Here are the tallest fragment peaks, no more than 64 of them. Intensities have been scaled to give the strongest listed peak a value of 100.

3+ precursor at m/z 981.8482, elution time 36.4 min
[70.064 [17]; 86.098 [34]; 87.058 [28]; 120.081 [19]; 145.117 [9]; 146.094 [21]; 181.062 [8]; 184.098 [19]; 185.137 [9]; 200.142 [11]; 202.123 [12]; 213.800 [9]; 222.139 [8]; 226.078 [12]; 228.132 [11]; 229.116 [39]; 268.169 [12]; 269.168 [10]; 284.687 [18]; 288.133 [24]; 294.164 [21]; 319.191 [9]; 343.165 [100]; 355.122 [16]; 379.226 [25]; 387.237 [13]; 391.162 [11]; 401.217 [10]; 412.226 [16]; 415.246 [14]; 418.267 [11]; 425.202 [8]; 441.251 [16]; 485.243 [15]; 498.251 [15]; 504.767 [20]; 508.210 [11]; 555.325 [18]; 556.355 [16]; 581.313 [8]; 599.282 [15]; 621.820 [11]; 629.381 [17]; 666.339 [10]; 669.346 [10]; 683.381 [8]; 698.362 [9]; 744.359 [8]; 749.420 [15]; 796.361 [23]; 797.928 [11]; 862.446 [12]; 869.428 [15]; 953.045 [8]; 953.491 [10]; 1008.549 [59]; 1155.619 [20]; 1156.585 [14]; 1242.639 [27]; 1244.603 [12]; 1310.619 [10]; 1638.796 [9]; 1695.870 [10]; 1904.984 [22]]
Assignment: DLNLQNEVLPLGFTFSFPLDQHGLTK (fairly high)
Mods: none; Calculated mass: 2942.5178 Da; Mass error: +1.7 ppm; Backbone bonds with an ion: 11 of 25; Taxon: Apis mellifera
Fragment matches: 70.06 immonium P, 86.10 immonium L/I, 120.08 immonium F, 200.14 LN-CO internal, 228.13 LN internal, 229.12 b2, 268.17 PLG internal, 269.17 y5-H2O(2+), 343.17 b3, 418.27 y4, 504.77 y9(2+), 555.33 y5, 621.82 y11(2+), 666.34 y6-NH3, 683.38 y6, 698.36 b6, 1008.55 y9, 1155.62 y10, 1242.64 y11, 1244.60 y22(2+), 1904.98 y17

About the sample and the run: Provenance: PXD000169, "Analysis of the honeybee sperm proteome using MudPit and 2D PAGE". Organism(s): Apis mellifera. The study catalogues the proteins of honeybee sperm. Sperm was separated from seminal fluid of pooled ejaculates from sexually mature males and analysed by 2D PAGE with LC-MS of spots and by gel-free MudPIT. Enzyme used for proteolysis: trypsin.